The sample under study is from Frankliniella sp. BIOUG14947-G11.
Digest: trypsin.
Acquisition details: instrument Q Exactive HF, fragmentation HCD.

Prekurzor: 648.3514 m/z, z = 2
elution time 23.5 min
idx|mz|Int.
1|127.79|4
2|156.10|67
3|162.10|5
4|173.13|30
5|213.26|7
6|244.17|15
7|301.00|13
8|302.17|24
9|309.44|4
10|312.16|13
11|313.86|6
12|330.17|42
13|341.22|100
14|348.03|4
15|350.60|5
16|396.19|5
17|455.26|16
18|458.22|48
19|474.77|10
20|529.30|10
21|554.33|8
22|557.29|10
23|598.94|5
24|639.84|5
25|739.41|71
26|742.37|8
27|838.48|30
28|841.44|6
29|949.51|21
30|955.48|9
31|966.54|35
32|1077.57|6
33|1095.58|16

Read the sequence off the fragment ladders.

The precursor ion (m/z 648.3514, charge 2+) has a neutral mass of 1294.688 Da.

We read the y series from the C-terminus, starting from water plus a proton (19.018):
y2 244.17: +225.15 = perhaps K + P (order unknown)
y3 341.22: +97.05 = P
y4 455.26: +114.04 = N
y5 554.33: +99.07 = V
y7 739.41: +185.08 = perhaps A + N, or G + Q (order unknown)
y8 838.48: +99.07 = V
y9 966.54: +128.06 = Q
y10 1095.58: +129.04 = E
Subtracting the last y ion from MH+: 200.12 = perhaps L/I + S, or T + V (order unknown)

Start at 1.007 (a proton) and follow the b series from the N-terminus:
b? 330.17: +329.16 = a gap of unknown composition
b? 458.22: +128.05 = Q
b? 557.29: +99.07 = V
b? 742.37: +185.08 = perhaps A + N, or G + Q (order unknown)
b? 841.44: +99.07 = V
b? 955.48: +114.04 = N
What remains between the final b ion and the whole peptide (MH+, less water)? 322.20 = a gap of unknown composition

The steps fix <200.12>EQV<185.08>VNP<225.15>, where a mass stands for residues that they leave open.

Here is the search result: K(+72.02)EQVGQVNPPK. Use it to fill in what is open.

K(+72.02) accounts for the 200.12 gap (calc. 200.116).
GQ accounts for the 185.08 gap (calc. 185.080).
PK accounts for the 225.15 gap (calc. 225.148).
The whole peptide comes to 1294.688 Da, against 1294.688 measured.

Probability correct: 0.90
Peak identities: [(173.13, "a1+"), (244.17, "y2+"), (302.17, "a2+"), (312.16, "b2-H2O+"), (330.17, "b2+"), (341.22, "y3+"), (455.26, "y4+"), (458.22, "b3+"), (529.30, "a4+"), (554.33, "y5+"), (557.29, "b4+"), (639.84, "p-NH3++"), (739.41, "y7+"), (742.37, "b6+"), (838.48, "y8+"), (841.44, "b7+"), (949.51, "y9-NH3+"), (955.48, "b8+"), (966.54, "y9+"), (1077.57, "y10-H2O+"), (1095.58, "y10+")]